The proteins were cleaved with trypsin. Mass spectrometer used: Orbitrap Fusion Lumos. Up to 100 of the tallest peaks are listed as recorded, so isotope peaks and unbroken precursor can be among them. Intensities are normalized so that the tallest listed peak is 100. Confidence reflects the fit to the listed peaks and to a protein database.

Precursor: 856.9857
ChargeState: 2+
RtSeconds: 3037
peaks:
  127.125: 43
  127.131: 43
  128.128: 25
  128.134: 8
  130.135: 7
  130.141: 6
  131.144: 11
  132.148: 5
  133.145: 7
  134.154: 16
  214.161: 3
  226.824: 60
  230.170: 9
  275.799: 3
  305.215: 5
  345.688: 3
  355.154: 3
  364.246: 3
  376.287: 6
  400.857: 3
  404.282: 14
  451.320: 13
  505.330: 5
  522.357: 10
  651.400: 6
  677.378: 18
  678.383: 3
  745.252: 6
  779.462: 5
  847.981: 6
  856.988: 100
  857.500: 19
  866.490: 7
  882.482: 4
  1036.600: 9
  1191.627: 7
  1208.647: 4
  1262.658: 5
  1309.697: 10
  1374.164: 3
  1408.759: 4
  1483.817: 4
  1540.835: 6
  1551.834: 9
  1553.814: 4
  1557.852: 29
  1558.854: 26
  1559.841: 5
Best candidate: [TMTpro]-VTGDGLSQEAK[TMTpro] (very high)
Elemental formula: C61[13C]14H127N15[15N]4O25
Calculated mass: 1711.9602 Da
Mass error: -1.9 ppm
Bonds covered: 8 of 10
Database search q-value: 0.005
Specificity: one end was not made by the enzyme
Order taken from the database: G3-D4, G5-L6
Interpreted peaks:
127.125: tag reporter
127.131: tag reporter
128.128: tag reporter
128.134: tag reporter
130.135: tag reporter
130.141: tag reporter
131.144: tag reporter
132.148: tag reporter
133.145: tag reporter
134.154: tag reporter
305.215: tag ion
376.287: a1
404.282: b1
451.320: y1
505.330: b2
522.357: y2
651.400: y3
677.378: b4
678.383: b4+i
779.462: y4
847.981: p-H2O²⁺
856.988: p²⁺
866.490: y5
1036.600: y7
1191.627: b9
1208.647: y9
1262.658: b10
1309.697: y10